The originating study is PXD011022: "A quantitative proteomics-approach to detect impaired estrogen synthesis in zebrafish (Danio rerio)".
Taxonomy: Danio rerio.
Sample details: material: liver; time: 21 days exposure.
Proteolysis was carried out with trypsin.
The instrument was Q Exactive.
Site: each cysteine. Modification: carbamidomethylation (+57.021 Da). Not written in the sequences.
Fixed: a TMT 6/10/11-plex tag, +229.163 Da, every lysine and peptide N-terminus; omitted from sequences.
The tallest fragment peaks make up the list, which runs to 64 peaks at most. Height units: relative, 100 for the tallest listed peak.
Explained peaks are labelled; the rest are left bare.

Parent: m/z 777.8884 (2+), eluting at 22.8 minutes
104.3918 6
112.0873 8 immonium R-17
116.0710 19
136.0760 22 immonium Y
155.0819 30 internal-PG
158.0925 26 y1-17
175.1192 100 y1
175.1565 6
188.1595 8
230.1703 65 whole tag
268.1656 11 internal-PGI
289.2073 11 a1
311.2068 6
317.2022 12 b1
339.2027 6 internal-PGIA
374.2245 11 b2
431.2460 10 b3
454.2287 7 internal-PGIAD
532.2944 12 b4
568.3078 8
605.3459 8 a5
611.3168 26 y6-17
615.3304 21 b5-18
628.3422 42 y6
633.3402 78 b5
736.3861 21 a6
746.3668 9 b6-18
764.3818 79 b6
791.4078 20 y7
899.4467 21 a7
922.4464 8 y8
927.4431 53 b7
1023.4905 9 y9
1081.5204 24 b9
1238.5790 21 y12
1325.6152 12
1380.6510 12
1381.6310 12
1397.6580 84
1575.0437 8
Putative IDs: {"SGGTTMYPGIADR": "99%"}
Elemental formula: C63[13C]4H108N17[15N]O22S
Monoisotopic mass: 1553.7711 Da
Precursor mass error: -5.7 ppm
Backbone bonds with an ion: 9 of 12
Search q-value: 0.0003
Observed mass: 1553.762 Da
Residues whose order the peaks leave open: P8-G9, I10-D12